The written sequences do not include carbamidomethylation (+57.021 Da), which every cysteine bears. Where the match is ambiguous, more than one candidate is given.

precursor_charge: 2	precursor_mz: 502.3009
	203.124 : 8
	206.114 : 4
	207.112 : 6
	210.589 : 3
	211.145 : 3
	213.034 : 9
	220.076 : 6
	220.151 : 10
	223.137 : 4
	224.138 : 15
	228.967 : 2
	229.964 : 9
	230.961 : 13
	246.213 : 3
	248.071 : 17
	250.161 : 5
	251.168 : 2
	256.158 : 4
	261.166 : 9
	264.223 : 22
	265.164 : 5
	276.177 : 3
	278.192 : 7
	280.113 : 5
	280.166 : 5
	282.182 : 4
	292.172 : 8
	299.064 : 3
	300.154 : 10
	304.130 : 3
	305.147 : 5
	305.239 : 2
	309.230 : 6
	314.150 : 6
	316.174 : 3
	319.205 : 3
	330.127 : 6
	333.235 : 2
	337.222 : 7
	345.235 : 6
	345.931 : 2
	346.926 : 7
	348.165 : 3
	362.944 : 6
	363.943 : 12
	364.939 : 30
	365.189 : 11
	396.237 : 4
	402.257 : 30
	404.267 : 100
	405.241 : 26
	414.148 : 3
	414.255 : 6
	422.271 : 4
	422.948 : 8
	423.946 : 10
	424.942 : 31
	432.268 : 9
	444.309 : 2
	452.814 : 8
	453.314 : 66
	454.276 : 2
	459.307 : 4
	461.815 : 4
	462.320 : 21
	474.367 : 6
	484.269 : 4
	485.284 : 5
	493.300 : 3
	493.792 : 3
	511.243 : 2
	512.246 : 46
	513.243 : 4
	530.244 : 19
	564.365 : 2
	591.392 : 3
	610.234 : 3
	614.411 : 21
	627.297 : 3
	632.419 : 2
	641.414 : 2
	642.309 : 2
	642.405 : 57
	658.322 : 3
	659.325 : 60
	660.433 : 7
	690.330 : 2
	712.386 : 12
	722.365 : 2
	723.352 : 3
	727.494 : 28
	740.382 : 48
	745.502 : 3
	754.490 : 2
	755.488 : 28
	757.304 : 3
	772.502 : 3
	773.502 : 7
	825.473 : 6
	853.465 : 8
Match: R[+6.0201]SLS[+79.9663]PLIK[+4.0251] [leaning, 70%] or R[+6.0201]S[+79.9663]LSPLIK[+4.0251] [doubtful, 25%]
Observed mass: 1002.587 Da
Peak annotations, taking the likeliest candidate:
y2-H2O+: 246.213
b2+: 250.161
y2+: 264.223
b5-H3PO4++: 265.164
b5-H2O++: 305.147
b5++: 314.150
b3-H2O+: 345.235
b4-H3PO4+: 432.268
p-H3PO4++: 453.314
p-H2O++: 493.300
p-NH3++: 493.792
b4+: 530.244
b5+: 627.297
b6-H3PO4+: 642.405
a6+: 712.386
b6-H2O+: 722.365
b6-NH3+: 723.352
b6+: 740.382
b7-H3PO4+: 755.488
a7+: 825.473
b7+: 853.465

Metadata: The sample is from Homo sapiens. The study asks why CD22BBz CAR T-cells respond poorly to antigen-low leukemia, using SILAC phosphoproteomics. CD22BBz CAR Jurkat cells were co-incubated for 15 minutes with NALM6 cells expressing wild-type or low CD22. Heavy and light CAR-Jurkat cells were mixed per replicate, with label-flip in two of four replicates. Recorded for this sample: strain: Jurkat (CD22BBz CAR clone) co-incubated with NALM6; material: cells; time: 15 min co-incubation; extract: phosphopeptides (TiO2 and Fe-NTA enrichment); fraction: high pH fraction 11. Proteolysis was carried out with trypsin. The fragmentation method was HCD, and the measurements were made on Q Exactive HF-X.